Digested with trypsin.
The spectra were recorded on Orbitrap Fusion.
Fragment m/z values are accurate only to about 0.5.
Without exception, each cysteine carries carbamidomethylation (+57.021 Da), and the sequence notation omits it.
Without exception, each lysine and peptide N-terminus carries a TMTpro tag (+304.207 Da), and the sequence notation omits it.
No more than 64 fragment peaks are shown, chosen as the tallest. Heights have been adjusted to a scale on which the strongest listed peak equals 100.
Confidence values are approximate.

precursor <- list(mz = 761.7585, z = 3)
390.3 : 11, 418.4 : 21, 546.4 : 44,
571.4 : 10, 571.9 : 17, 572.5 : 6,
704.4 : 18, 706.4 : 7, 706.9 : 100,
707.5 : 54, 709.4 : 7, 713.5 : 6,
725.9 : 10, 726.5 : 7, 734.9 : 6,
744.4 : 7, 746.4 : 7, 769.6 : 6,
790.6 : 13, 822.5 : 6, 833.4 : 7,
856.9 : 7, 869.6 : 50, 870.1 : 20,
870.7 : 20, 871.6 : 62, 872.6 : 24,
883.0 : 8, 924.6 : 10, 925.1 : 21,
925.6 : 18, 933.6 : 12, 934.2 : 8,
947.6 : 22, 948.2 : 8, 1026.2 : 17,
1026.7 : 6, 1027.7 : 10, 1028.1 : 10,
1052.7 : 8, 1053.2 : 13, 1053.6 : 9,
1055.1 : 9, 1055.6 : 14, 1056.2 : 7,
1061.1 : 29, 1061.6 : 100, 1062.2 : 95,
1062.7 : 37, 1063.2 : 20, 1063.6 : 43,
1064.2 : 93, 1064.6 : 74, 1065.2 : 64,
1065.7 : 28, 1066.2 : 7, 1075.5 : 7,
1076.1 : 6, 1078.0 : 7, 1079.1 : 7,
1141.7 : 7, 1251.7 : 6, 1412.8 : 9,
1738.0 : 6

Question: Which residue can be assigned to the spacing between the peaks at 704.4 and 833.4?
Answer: For a gap of 129.0, the match is glutamate (E), with residue mass 129.0.

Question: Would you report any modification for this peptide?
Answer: No, there is none to report.

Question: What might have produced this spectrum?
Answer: {"LQPLDFKENAEQSR": "almost certain"}

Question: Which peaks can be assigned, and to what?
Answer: 390.3: y(3) or a(1), 418.4: b(1), 546.4: b(2), 704.4: y(6), 706.9: y(9)++, 725.9: b(7)++, 790.6: b(8)++, 833.4: y(7), 869.6: y(12)++, 871.6: b(5), 872.6: b(5) isotope, 883.0: b(10)++, 924.6: y(13)-H2O++, 933.6: y(13)++, 947.6: b(11)++, 1055.1: b(13)++, 1412.8: y(9), 1738.0: y(12)